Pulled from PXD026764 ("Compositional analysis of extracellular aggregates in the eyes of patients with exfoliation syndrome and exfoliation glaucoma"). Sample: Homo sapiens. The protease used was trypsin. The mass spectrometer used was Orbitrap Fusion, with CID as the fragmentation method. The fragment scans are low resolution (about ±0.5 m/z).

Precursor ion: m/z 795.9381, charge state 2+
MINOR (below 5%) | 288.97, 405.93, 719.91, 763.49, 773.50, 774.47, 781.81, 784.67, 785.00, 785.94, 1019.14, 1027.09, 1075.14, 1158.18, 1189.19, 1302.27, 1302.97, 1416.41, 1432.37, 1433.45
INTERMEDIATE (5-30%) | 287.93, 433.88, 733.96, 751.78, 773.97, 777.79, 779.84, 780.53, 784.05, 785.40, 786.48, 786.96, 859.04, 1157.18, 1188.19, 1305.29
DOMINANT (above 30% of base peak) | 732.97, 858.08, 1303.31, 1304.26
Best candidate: [TMT6plex]-GFPSDTQLLDLR (strong, 90%)
Modifications: a TMT 6/10/11-plex tag on the N-terminus | Elemental formula: C68[13C]4H116N17[15N]O22 | Monoisotopic mass: 1589.8616 Da | Measured neutral mass: 1589.862 Da | Residues the ladder does not order: G1-F2, P3-D5, T6-L8
Ion assignments: y2 (287.93) | a2 (405.93) | b2 (433.88) | b5 (732.97) | b5 isotope (733.96) | prec-H2O++ (786.48) | y7 (858.08) | y7 isotope (859.04) | b8 (1075.14) | y10 (1157.18) | y10 isotope (1158.18) | b9 (1188.19) | b9 isotope (1189.19) | b10 (1303.31) | b11 (1416.41)